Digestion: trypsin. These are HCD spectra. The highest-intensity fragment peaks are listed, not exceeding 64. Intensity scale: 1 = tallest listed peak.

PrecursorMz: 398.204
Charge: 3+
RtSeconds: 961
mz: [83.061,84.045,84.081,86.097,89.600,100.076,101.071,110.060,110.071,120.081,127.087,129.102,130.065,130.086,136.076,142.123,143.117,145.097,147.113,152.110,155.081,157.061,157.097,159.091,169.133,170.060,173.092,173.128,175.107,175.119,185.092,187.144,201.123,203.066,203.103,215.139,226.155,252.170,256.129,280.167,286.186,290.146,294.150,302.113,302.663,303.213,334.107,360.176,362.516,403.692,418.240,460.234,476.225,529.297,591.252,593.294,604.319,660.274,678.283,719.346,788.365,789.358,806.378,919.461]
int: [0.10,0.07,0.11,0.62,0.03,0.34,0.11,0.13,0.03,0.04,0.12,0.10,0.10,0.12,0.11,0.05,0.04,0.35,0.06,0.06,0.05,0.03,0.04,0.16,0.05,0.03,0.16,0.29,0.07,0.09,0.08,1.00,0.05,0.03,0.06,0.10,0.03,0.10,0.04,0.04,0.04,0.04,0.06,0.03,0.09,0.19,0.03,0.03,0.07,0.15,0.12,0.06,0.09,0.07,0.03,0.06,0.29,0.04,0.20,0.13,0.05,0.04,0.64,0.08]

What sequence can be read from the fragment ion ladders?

For the precursor at m/z 398.204 in charge state 3+, the neutral mass is 1191.590 Da.

Take water plus a proton (19.018) as the start and read the y series from the C-terminus:
y1 147.113: +128.095 = K
y2 303.213: +156.100 = R
y3 418.240: +115.027 = D
y4 604.319: +186.079 = W
y5 719.346: +115.027 = D
y6 806.378: +87.032 = S
y7 919.461: +113.083 = L/I
The gap from the last y ion to the whole peptide (MH+) is 273.14, which corresponds to a gap, left open

Reading, N- to C-terminus: <273.14>LSDWDRK (unresolved stretches are given as masses). L stands for leucine or isoleucine, which have the same mass.

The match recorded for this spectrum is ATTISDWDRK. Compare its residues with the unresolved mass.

ATT accounts for the 273.14 gap (calc. 273.132).
Its calculated mass is 1191.588 Da, and the precursor gives 1191.590.

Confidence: 99%
Peak annotations: 187.144 (internal-TI-CO); 806.378 (y6); 86.097 (imm(L/I)); 145.097 (a2); 173.128 (internal-IS-CO); 604.319 (y4); 303.213 (y2); 173.092 (b2); 159.091 (imm(W)); 403.692 (y6²⁺); 719.346 (y5); 130.086 (y1-NH3); 418.240 (y3); 84.081 (imm(K-NH3)); 215.139 (internal-TI); 129.102 (y1-H2O); 302.663 (y4²⁺); 185.092 (internal-TT-H2O); 919.461 (y7); 175.107 (internal-TT-CO); 203.103 (internal-TT); 152.110 (y2²⁺); 460.234 (y7²⁺); 147.113 (y1); 294.150 (y4-NH3²⁺); 201.123 (internal-IS); 155.081 (b2-H2O); 788.365 (y6-H2O); 789.358 (y6-NH3); 286.186 (y2-NH3); 256.129 (b3-H2O); 360.176 (y5²⁺); 203.066 (internal-SD); 302.113 (internal-DW)